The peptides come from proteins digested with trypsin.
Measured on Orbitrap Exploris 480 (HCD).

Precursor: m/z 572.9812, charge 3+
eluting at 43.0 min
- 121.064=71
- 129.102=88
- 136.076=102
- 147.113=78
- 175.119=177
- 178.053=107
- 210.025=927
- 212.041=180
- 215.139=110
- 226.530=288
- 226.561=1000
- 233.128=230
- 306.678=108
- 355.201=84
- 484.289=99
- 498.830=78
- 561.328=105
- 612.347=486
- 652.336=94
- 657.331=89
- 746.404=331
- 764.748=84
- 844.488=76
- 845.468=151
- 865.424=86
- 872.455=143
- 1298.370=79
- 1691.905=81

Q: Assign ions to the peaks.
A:
147.11: y1 +K
561.33: y5
746.40: y7 +GQ
845.47: y8 +V
484.29: b4
612.35: b5 +Q
306.68: b5++
355.20: b6++ +P
872.46: b7 +Y
129.10: y1-H2O
136.08: immonium Y

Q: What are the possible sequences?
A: VRDLQPYVGQTLEAK
Confidence in the match: 0.99

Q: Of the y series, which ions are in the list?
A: y1, y5, y7 and y8.

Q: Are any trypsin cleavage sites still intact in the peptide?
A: The missed-cleavage count is 1, with no cut after R2.